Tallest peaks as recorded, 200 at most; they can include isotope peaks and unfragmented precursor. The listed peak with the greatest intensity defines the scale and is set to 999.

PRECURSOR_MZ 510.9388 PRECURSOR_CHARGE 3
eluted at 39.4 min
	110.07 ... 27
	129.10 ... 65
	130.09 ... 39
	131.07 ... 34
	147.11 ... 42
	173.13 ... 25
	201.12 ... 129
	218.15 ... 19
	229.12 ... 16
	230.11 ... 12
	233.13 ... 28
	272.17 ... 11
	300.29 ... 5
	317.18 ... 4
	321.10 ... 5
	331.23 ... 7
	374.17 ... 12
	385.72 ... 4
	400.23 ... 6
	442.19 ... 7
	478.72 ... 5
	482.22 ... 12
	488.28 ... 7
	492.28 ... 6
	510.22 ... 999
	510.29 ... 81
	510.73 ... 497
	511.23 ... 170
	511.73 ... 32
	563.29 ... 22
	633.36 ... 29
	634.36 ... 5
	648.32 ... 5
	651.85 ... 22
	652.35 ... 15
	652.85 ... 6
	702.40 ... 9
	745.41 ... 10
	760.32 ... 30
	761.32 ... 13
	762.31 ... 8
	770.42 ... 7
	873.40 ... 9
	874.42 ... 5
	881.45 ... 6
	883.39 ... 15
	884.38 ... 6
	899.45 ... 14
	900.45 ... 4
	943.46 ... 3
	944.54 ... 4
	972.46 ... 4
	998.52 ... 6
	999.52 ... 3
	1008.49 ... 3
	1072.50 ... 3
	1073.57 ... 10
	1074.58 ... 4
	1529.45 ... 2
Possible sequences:
* DLTQENKEELLAK, 0.99
Modifications: none; Theoretical neutral mass: 1529.7937 Da; Precursor mass error: +0.6 ppm; Explained intensity: 15%; Bonds covered: 7 of 12; Taxon: Plasmodium falciparum; Measured neutral mass: 1529.795 Da; Order not shown by the fragments: D1-L2, T3-Q4, N6-K7, E8-L10
Assignments:
y1	147.11
y2	218.15
y3	331.23
y6	702.40
y8	944.54
y9	1073.57
y11^2+	651.85
b2	229.12
y1-18	129.10
y1-17	130.09
b11-18^2+	648.32
a2	201.12
y11^2+ isotope	652.35

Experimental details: In terms of species, the sample is from Plasmodium falciparum 3D7. The proteins had been digested by trypsin. Recorded with HCD fragmentation (instrument: Q Exactive HF-X).